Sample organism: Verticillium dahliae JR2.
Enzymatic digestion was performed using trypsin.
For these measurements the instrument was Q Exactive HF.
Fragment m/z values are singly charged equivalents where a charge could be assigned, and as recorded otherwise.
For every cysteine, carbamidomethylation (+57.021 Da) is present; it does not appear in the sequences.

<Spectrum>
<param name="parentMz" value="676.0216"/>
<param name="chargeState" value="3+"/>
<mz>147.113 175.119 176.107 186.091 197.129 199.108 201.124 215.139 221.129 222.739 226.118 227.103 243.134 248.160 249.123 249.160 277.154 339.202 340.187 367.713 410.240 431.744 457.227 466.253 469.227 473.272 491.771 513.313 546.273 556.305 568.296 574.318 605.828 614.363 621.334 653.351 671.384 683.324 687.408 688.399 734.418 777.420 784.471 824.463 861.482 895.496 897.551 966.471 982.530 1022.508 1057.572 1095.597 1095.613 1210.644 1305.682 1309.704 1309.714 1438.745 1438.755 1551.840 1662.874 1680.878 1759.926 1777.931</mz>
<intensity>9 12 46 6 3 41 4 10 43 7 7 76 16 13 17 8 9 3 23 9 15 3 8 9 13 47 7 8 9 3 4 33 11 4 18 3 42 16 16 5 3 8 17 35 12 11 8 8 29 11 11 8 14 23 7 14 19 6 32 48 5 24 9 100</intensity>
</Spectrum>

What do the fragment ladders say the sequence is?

The precursor at m/z 676.0216 with charge 3+ has a neutral mass of 2025.043 Da.

y ladder (C-terminus first), start = water + proton (19.018):
y1 147.113: +128.095 = K
y2 248.160: +101.047 = T
y4 473.272: +225.112 = possibly P + Q
y5 574.318: +101.046 = T
y6 687.408: +113.090 = L/I
y7 824.463: +137.055 = H
y8 895.496: +71.033 = A
y9 982.530: +87.034 = S
y10 1095.613: +113.083 = L/I
y11 1210.644: +115.031 = D
y12 1309.714: +99.070 = V
y13 1438.755: +129.041 = E
y14 1551.840: +113.085 = L/I
y15 1680.878: +129.038 = E
y16 1777.931: +97.053 = P
Taking the last y ion from MH+ leaves 248.12 = possibly F + T

The steps fix <gap 248.12>PELEVDLSAHLT<gap 225.112>TK, where a mass stands for residues that they leave open. Mass does not tell L from I, so L stands for either.

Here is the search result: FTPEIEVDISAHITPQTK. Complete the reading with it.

FT accounts for the 248.12 gap (calc. 248.116).
PQ accounts for the 225.112 gap (calc. 225.111).
Its calculated mass is 2025.042 Da, and the precursor gives 2025.043.

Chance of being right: 99%
Identified fragments: 147.113: y(1); 197.129: internal IT-H2O; 199.108: internal TP; 201.124: internal IS; 215.139: internal IT; 221.129: a(2); 226.118: internal PQ; 227.103: internal PE; 243.134: internal EI; 248.160: y(2); 249.123: b(2); 340.187: internal PEI; 457.227: internal IEVD; 469.227: internal PEIE; 473.272: y(4); 491.771: y(9)^2+; 556.305: y(5)-H2O; 568.296: internal PEIEV; 574.318: y(5); 605.828: y(11)^2+; 683.324: internal PEIEVD; 687.408: y(6); 824.463: y(7); 895.496: y(8); 982.530: y(9); 1095.613: y(10); 1210.644: y(11); 1309.714: y(12); 1438.755: y(13); 1551.840: y(14); 1662.874: y(15)-H2O; 1680.878: y(15); 1759.926: y(16)-H2O; 1777.931: y(16)